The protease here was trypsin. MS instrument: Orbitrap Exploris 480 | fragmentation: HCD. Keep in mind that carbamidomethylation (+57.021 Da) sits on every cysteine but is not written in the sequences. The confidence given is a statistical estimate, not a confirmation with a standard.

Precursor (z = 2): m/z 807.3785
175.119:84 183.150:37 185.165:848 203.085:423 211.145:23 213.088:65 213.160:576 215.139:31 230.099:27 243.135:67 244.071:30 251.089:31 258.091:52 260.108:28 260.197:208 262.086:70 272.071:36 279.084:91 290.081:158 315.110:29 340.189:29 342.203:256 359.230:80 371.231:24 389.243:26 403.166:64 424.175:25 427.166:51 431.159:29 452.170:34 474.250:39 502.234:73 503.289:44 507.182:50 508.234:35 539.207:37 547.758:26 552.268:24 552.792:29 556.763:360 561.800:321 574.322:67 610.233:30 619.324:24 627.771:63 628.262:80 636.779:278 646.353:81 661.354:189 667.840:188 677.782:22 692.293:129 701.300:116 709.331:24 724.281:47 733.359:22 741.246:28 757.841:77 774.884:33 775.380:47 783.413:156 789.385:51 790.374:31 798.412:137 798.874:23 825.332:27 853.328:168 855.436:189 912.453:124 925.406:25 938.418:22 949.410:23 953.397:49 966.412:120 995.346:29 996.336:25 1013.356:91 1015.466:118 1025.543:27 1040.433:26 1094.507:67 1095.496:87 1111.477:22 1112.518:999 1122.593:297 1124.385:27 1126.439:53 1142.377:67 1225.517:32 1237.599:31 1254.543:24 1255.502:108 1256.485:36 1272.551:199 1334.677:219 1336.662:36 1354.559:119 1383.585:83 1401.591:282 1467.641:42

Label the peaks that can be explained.
a2 = 185.165; b2 = 213.160; int IE-CO = 215.139; int CP-CO = 230.099; int IE = 243.135; int CP = 258.091; y2 = 260.197; int EC-CO = 262.086; int EC-H2O = 272.071; int EC = 290.081; int PCG = 315.110; b3 = 342.203; y3-H2O = 371.231; y3 = 389.243; int IEC = 403.166; int PCGH = 452.170; b4 = 502.234; y9²⁺ = 508.234; int PCGHS = 539.207; y10-H2O²⁺ = 547.758; y10²⁺ = 556.763; y5 = 574.322; y11-H2O²⁺ = 627.771; y11-NH3²⁺ = 628.262; y11²⁺ = 636.779; y6 = 661.354; b12²⁺ = 677.782; y12-H2O²⁺ = 692.293; y12²⁺ = 701.300; y13²⁺ = 757.841; y7 = 798.412; y8 = 855.436; a8 = 925.406; b8 = 953.397; y9 = 1015.466; b9 = 1040.433; y10-H2O = 1094.507; y10-NH3 = 1095.496; b10 = 1111.477; y10 = 1112.518; b11 = 1225.517; y11-H2O = 1254.543; y11 = 1272.551; b12 = 1354.559; y12-H2O = 1383.585; y12 = 1401.591; b13 = 1467.641

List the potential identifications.
VIECPCGHSANEIK
Conf.: 99%